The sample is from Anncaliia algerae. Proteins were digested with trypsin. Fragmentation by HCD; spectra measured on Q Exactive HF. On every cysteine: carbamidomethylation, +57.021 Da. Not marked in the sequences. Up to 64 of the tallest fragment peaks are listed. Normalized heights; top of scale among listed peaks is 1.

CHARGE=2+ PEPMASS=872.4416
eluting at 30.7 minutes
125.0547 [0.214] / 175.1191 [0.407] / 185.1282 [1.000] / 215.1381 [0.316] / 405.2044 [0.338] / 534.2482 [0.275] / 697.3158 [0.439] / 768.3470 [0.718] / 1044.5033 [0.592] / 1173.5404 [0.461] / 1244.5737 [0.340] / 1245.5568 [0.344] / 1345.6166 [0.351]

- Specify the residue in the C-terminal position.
  Arginine [R].

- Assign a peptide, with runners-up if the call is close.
  IALTTAEYLAYETER
Estimated confidence: 0.99

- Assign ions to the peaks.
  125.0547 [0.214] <unknown> / 175.1191 [0.407] <y1> / 185.1282 [1.000] <b2> / 215.1381 [0.316] <internal LT> / 405.2044 [0.338] <y3> / 534.2482 [0.275] <y4> / 697.3158 [0.439] <y5> / 768.3470 [0.718] <y6> / 1044.5033 [0.592] <y8> / 1173.5404 [0.461] <y9> / 1244.5737 [0.340] <y10> / 1245.5568 [0.344] <unknown> / 1345.6166 [0.351] <y11>

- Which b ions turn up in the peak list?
  b2.

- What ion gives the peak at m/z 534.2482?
  m/z 534.2482 is assigned as y4, that is, the last 4 residues (ETER), charge 1+.

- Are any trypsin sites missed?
  Zero.